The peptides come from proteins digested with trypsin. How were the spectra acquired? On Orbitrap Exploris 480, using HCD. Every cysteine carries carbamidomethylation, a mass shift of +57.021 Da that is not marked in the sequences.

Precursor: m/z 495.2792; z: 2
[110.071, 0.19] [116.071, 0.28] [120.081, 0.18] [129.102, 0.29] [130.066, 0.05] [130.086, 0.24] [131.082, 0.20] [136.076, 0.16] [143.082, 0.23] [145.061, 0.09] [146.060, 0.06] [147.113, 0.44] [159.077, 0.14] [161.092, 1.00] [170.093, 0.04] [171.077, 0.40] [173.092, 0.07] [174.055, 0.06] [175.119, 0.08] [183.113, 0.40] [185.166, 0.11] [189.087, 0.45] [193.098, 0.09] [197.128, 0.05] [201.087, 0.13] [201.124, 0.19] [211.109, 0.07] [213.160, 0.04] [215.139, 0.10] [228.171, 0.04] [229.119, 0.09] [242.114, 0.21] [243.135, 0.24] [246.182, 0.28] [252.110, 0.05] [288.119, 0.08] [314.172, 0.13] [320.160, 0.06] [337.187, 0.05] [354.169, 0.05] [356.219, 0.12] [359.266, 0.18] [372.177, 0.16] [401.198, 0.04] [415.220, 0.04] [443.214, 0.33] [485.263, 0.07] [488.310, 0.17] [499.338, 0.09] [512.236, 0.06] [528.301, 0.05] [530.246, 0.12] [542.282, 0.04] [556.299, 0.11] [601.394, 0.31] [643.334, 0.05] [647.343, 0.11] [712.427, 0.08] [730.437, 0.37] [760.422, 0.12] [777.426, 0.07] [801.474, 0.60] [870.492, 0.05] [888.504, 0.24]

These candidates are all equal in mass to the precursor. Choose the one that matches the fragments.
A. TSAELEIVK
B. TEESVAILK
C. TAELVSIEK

A - TSAELEIVK.

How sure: 99%
Fragment annotation: {"y1-H2O": 129.102, "y1-NH3": 130.086, "int(SA-CO)": 131.082, "y1": 147.113, "int(SA)": 159.077, "a2": 161.092, "b2-H2O": 171.077, "int(AE-CO)": 173.092, "int(IV-CO)": 185.166, "b2": 189.087, "int(AE)": 201.087, "int(IV)": 213.160, "int(EL-CO)": 215.139, "y2-H2O": 228.171, "b3-H2O": 242.114, "int(EL)": 243.135, "y2": 246.182, "int(SAE)": 288.119, "int(AEL)": 314.172, "int(ELE-H2O)": 354.169, "int(LEI)": 356.219, "y3": 359.266, "int(ELE)": 372.177, "int(AELE)": 443.214, "int(ELEI)": 485.263, "y4": 488.310, "y5": 601.394, "y6-H2O": 712.427, "y6": 730.437, "y7": 801.474, "y8-H2O": 870.492, "y8": 888.504}